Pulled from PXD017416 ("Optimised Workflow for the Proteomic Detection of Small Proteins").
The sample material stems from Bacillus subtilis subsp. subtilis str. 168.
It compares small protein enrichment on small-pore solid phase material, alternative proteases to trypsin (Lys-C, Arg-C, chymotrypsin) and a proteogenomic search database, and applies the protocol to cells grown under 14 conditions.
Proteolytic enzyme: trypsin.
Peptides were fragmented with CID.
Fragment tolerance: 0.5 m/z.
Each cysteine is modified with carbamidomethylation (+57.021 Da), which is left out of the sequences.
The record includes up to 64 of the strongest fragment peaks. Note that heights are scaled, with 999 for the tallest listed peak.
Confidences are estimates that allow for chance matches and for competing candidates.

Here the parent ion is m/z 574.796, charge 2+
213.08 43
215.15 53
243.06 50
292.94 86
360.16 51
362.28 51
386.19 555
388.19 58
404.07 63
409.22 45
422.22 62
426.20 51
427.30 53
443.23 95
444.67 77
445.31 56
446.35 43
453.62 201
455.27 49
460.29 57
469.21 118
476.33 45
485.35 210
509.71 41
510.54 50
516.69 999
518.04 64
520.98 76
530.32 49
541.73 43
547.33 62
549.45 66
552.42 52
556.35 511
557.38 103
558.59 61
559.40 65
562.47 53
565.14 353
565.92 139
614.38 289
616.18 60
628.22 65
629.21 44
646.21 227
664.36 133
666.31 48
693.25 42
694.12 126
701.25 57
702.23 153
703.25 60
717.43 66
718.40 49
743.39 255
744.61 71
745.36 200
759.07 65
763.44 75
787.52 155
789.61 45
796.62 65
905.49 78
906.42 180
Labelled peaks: y4 = 386.19 | y6 = 614.38 | y7 = 743.39 | b5-H2O = 646.21 | y5 = 485.35 | y8(2+) = 453.62 | b6-H2O = 745.36 | y8 = 906.42 | b5 = 664.36 | b6 = 763.44 | b3-H2O = 388.19 | a2 = 215.15 | b2 = 243.06
Rank 1: ELYEQ[Deamidated]VPAAK
How sure: 0.99
Mods: deamidation on Q5 | Elemental formula: C52H81N11O18 | Calculated mass: 1147.5761 Da | Explained intensity: 33% | Precursor neutral mass: 1147.577 Da | Order not fixed by the main ion series: E1-L2, P7-K10